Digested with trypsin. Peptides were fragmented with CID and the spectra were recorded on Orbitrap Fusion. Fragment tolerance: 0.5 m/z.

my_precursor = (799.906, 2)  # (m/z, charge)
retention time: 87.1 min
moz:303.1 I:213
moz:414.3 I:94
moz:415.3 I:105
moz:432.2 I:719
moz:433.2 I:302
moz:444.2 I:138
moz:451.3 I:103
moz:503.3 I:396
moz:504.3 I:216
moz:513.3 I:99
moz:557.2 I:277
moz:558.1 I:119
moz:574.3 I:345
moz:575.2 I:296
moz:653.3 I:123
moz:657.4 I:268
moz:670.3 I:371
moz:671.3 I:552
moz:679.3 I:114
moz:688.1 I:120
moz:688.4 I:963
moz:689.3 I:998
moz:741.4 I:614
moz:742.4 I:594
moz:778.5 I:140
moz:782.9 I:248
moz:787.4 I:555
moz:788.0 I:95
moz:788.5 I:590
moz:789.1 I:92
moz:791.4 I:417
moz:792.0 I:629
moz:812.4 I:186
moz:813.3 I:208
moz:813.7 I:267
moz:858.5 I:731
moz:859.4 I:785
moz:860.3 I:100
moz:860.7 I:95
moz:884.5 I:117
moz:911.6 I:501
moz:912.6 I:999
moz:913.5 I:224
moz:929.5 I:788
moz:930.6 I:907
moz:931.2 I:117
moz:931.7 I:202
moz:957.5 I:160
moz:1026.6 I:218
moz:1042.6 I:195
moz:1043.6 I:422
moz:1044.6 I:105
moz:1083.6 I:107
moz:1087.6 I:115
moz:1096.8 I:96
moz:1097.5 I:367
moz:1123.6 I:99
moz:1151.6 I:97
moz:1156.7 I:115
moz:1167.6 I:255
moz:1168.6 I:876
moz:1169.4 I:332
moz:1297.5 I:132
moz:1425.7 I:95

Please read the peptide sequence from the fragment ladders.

From precursor m/z 799.906 and charge 2+, the neutral mass comes to 1597.797 Da.

y ladder (C-terminus first), start = water + proton (19.018):
y2 303.1: +284.1 = a gap, perhaps F + H, or H + M(+15.99), or K/Q + R
y3 432.2: +129.1 = E
y4 503.3: +71.1 = A
y5 574.3: +71.0 = A
y6 688.4: +114.1 = N
y7 787.4: +99.0 = V
y8 858.5: +71.1 = A
y9 929.5: +71.0 = A
y10 1042.6: +113.1 = L/I
Intact peptide (MH+) less the final y ion: 556.2 = an unassigned stretch

The b series goes from the N-terminus, and its starting value is a proton (1.007):
b 444.2: +443.2 = an unassigned stretch
b 557.2: +113.0 = L/I
b 670.3: +113.1 = L/I
b 741.4: +71.1 = A
b 812.4: +71.0 = A
b 911.6: +99.2 = V
b 1167.6: +256.0 = a mass that would fit K/Q + K/Q
Final b -> MH+ less water: 413.2 = an unassigned stretch

What the steps support is (443.2 Da)LLAAVNAAE(284.1 Da); they leave the rest open. L stands for leucine or isoleucine, which have the same mass.

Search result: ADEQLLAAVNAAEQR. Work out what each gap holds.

- ADEQ: calculated 443.165, observed 443.2
- QR: calculated 284.160, observed 284.1
The peptide's calculated mass is 1597.806 Da.

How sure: near certain, 99%
Ions assigned: 303.1 y(2); 432.2 y(3); 503.3 y(4); 574.3 y(5); 688.4 y(6); 787.4 y(7); 858.5 y(8); 929.5 y(9); 1042.6 y(10); 444.2 b(4); 557.2 b(5); 670.3 b(6); 741.4 b(7); 812.4 b(8); 911.6 b(9); 1167.6 b(12); 414.3 y(3)-H2O; 415.3 y(3)-NH3; 671.3 y(6)-NH3; 653.3 b(6)-NH3; 558.1 b(5) isotope